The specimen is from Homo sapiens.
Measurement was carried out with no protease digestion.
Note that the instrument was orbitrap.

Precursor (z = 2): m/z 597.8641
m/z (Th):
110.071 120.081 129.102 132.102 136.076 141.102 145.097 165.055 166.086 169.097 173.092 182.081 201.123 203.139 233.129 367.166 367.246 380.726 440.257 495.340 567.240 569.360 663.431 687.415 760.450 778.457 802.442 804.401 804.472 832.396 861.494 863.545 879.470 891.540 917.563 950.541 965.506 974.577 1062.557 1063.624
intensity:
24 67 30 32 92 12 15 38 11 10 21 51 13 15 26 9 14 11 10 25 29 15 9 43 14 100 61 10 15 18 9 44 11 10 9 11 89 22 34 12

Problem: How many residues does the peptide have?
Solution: Residues: 11.

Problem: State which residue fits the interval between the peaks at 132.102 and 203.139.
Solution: That is a gap of 71.037, so it matches alanine (A) (residue mass 71.037).

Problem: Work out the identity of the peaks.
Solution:
- y1, 132.102
- y2, 203.139
- b3, 367.246
- b4, 495.340
- b6, 663.431
- b7, 778.457
- b8, 891.540
- b10, 1063.624
- b7-H2O, 760.450
- b7-H2O 2+, 380.726
- b9-H2O, 974.577
- a8, 863.545

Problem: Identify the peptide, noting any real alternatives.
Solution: RPLKPADLTAL (firm)
Probable co-eluting peptide: MPYDSNRVVL (2+, m/z 597.30): y6 687.415, y7 802.442, y8 965.506, y9 1062.557